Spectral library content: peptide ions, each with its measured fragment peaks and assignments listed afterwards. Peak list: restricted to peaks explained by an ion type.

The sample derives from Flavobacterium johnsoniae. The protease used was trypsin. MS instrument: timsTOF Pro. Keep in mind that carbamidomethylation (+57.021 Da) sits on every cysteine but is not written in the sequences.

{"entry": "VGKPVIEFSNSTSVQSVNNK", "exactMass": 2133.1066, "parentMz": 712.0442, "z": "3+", "x": [261.154, 358.179, 439.254, 474.274, 527.292, 536.290, 561.301, 594.404, 665.347, 689.355, 697.842, 714.372, 723.443, 771.410, 787.420, 870.503, 871.957, 875.453, 925.475, 976.515, 1009.512], "int": [7, 16, 26, 19, 20, 14, 98, 14, 35, 100, 18, 41, 8, 10, 47, 11, 17, 72, 16, 17, 16], "ann": ["y2", "y3-NH3", "internal PVIE", "y4", "b10-H2O++", "b10++", "y5", "b6", "b13-NH3++", "y6", "y13-NH3++", "b14-H2O++", "b7", "y7-NH3", "b15++", "b8", "b17-NH3++", "y8", "y17++", "y9", "y19-NH3++"]}
Confidence in the match: very strong

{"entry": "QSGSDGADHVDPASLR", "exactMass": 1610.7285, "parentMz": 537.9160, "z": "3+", "x": [288.204, 343.123, 347.120, 375.241, 419.158, 423.200, 439.233, 447.747, 457.168, 514.182, 525.320, 526.213, 531.910, 543.324, 569.288, 610.756, 617.793, 658.349, 670.314, 700.250, 757.424, 1009.498, 1052.386, 1252.589, 1321.611, 1396.646, 1483.676], "int": [2, 3, 4, 5, 10, 4, 4, 17, 3, 7, 4, 4, 54, 100, 51, 4, 2, 68, 19, 20, 39, 38, 3, 55, 14, 38, 32], "ann": ["y2", "b4-NH3", "internal SGSD", "y3", "b9-H2O++", "internal ADHV", "y8-NH3++", "y8++", "b5-H2O", "b6-H2O", "y5-H2O", "b11-H2O++", "parent-H2O+++", "y5", "y11++", "b13-NH3++", "y12-H2O++", "y6", "y13++", "b8-H2O", "y7", "y9", "b11-NH3", "y12", "y13-H2O", "y14", "y15"]}
Confidence in the match: very strong

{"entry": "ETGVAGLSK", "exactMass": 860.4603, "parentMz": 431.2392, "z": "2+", "x": [234.142, 329.182, 329.222, 347.229, 386.241, 404.252, 475.286, 497.233, 574.354, 631.376, 732.427], "int": [7, 7, 5, 16, 5, 22, 100, 5, 5, 28, 14], "ann": ["y2", "internal TGVA", "y3-H2O", "y3", "y4-H2O", "y4", "y5", "b6-H2O", "y6", "y7", "y8"]}
Confidence in the match: very strong